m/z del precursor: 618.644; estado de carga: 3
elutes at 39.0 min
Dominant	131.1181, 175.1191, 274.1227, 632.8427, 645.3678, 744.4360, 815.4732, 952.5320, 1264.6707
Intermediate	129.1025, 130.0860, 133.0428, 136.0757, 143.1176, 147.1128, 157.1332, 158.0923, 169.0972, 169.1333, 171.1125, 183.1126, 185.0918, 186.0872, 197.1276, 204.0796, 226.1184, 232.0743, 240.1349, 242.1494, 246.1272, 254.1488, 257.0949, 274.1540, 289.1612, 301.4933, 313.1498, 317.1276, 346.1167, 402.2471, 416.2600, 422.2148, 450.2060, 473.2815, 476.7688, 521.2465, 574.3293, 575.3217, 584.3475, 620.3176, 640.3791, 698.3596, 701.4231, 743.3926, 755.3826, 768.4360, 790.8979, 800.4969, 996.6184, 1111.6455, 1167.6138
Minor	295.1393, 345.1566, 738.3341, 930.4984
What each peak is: {"175.1191": "y1", "289.1612": "y3", "402.2471": "y4", "473.2815": "y5", "574.3293": "y6", "645.3678": "y7", "744.4360": "y8", "815.4732": "y9", "952.5320": "y10", "476.7688": "y10^2+", "1167.6138": "y12", "1264.6707": "y13", "632.8427": "y13^2+", "698.3596": "y14^2+", "755.3826": "y15^2+", "790.8979": "y16^2+", "274.1227": "b2", "345.1566": "b3", "158.0923": "y1-17", "246.1272": "a2", "143.1176": "internal-AV-28", "171.1125": "internal-AV", "185.0918": "internal-PS", "186.0872": "internal-AN", "204.0796": "internal-C(cam)A-28", "232.0743": "internal-C(cam)A", "242.1494": "internal-AVA", "295.1393": "internal-PSQ-18", "313.1498": "internal-PSQ", "317.1276": "internal-ANM", "346.1167": "internal-C(cam)AN", "450.2060": "internal-PSQH", "521.2465": "internal-PSQHA", "620.3176": "internal-PSQHAV", "133.0428": "immonium C(cam)"}
Suggested sequence: LC(cam)ANMPSQHAVATALGGR
Assignment confidence: 99%
Modified residues: carbamidomethylation on C2
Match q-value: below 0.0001
Precursor neutral mass: 1852.910 Da

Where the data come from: Species sampled: Streptomyces peucetius subsp. caesius. The protease used was trypsin. Fragment spectra were generated by HCD and measured on Q Exactive HF.